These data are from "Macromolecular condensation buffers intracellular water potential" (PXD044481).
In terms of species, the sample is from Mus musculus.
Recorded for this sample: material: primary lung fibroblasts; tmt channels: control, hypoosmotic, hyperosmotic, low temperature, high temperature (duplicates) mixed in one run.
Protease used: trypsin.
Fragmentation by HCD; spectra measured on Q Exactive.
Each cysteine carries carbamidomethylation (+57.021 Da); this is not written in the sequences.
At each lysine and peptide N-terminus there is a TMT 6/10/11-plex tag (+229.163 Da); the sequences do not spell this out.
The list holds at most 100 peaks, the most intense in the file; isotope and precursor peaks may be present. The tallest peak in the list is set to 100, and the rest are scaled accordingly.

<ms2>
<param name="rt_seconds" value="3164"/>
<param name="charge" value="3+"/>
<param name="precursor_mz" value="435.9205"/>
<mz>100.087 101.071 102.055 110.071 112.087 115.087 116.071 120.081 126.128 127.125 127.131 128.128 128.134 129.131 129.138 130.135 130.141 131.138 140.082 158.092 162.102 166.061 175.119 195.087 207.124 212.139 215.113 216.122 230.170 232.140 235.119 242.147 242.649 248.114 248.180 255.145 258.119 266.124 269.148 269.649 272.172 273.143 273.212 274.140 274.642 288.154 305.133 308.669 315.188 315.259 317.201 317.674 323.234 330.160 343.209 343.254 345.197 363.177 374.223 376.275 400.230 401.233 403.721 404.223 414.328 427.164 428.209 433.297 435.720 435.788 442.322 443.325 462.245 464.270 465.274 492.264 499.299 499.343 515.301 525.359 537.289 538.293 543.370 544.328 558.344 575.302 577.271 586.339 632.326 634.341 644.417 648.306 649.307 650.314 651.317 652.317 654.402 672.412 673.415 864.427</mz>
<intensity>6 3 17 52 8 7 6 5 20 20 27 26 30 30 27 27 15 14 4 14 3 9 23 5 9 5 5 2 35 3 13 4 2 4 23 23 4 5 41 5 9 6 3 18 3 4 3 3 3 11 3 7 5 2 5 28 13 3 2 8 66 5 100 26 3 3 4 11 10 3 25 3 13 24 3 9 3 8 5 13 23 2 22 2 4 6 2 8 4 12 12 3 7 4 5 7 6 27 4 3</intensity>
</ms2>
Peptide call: LVTEPHGAPR
Conf.: 0.99
PTMs: only the fixed ones; Molecular formula: C55[13C]4H97N16[15N]O16; Calculated monoisotopic mass: 1304.7404 Da; Intensity explained: 64%; Bonds covered: 9 of 9; Residues whose order the peaks leave open: none
Explained peaks: 400.230 = y4 | 110.071 = imm H | 269.148 = y5(2+) | 230.170 = cleaved tag | 128.134 = tag reporter | 129.131 = tag reporter | 343.254 = b1 | 672.412 = b4 | 129.138 = tag reporter | 130.135 = tag reporter | 127.131 = tag reporter | 128.128 = tag reporter | 442.322 = b2 | 255.145 = y2-NH3 | 537.289 = y5 | 175.119 = y1 | 543.370 = b3 | 127.125 = tag reporter | 126.128 = tag reporter | 102.055 = imm E | 130.141 = tag reporter | 131.138 = tag reporter | 158.092 = y1-NH3 | 525.359 = b3-H2O | 235.119 = internal-PH | 634.341 = y6 | 644.417 = a4 | 315.259 = a1 | 207.124 = internal-PH-CO | 272.172 = y2 | 112.087 = imm R-NH3 | 317.674 = y6(2+) | 654.402 = b4-H2O | 401.233 = y4+i | 195.087 = internal-HG | 343.209 = y3 | 266.124 = internal-HGA | 269.649 = y5(2+)+i | 673.415 = b4+i | 363.177 = internal-PHGA | 414.328 = a2 | 443.325 = b2+i | 864.427 = y8 | 538.293 = y5+i